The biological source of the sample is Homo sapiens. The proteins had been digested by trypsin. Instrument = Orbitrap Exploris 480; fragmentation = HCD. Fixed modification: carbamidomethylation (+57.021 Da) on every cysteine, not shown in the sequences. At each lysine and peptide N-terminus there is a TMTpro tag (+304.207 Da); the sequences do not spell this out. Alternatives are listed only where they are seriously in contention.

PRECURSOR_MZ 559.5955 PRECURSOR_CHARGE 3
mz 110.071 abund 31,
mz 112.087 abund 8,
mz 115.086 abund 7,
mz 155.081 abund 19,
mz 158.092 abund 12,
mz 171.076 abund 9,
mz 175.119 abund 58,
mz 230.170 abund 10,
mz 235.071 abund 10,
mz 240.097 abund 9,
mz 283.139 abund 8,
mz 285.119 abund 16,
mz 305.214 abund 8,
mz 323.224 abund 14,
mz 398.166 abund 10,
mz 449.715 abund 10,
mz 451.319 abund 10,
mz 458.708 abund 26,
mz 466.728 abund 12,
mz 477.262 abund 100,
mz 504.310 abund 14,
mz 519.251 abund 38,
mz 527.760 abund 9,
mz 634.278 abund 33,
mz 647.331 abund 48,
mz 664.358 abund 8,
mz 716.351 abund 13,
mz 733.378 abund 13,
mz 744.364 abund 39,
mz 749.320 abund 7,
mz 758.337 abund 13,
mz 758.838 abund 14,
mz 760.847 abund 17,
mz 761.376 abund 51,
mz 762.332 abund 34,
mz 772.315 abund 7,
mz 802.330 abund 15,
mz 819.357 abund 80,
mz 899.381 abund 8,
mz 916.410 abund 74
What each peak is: 175.119 = y1 +R | 519.251 = y4 +SQE | 634.278 = y5 +D | 762.332 = y6 +Q | 819.357 = y7 +G | 916.410 = y8 +P | 458.708 = y8++ | 477.262 = b2 +GD | 647.331 = b4 +P[Oxidation]G | 761.376 = b5 +N | 158.092 = y1-NH3 | 802.330 = y7-NH3 | 899.381 = y8-NH3 | 733.378 = a5 | 155.081 = int. PG | 171.076 = int. P[Oxidation]G | 283.139 = int. PGQ | 285.119 = int. P[Oxidation]GN | 398.166 = int. PGQD | 112.087 = immonium R-NH3 | 305.214 = cleaved tag
ID: GDP[Oxidation]GNPGQDSQER
Match probability: 75%
Precursor neutral mass: 1675.765 Da